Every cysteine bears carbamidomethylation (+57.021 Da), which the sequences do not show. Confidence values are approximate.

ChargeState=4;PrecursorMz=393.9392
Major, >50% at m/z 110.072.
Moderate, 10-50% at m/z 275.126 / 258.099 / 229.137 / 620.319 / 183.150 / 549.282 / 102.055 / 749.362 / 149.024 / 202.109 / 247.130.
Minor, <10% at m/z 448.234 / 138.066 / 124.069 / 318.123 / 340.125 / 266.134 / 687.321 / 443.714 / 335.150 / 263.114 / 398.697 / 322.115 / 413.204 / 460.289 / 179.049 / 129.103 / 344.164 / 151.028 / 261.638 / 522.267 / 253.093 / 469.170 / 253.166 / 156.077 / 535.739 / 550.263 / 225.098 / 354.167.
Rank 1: HHPISDHEATLRC (50%) or HHPLSDHEATLRC (50%)
These differ only by I and L, which have the same mass.
Interpreted peaks (first sequence): 102.055 = Imm-E, 110.072 = Imm-H, 138.066 = b2++, 179.049 = y1, 225.098 = internal DH-CO, 247.130 = a2, 253.093 = internal DH, 275.126 = b2, 318.123 = y2-NH3, 322.115 = internal SDH-H2O, 335.150 = y2, 340.125 = internal SDH, 344.164 = b6++, 354.167 = b3-H2O, 413.204 = internal PISD, 443.714 = y7++, 448.234 = y3, 469.170 = internal SDHE, 535.739 = y9-H2O++, 549.282 = y4, 550.263 = internal PISDH, 620.319 = y5, 687.321 = b6, 749.362 = y6

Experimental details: The specimen is from Homo sapiens. Sample details: strain: EBV-transformed B-lymphoblastoid cell line; material: cells; medium: RPMI with 10% fetal calf serum; extract: HLA-DQ bound peptides, anti-DQ affinity purification and acid elution; method: nano-LC C18, Q Exactive data-dependent acquisition, positive mode. Fragmentation: HCD.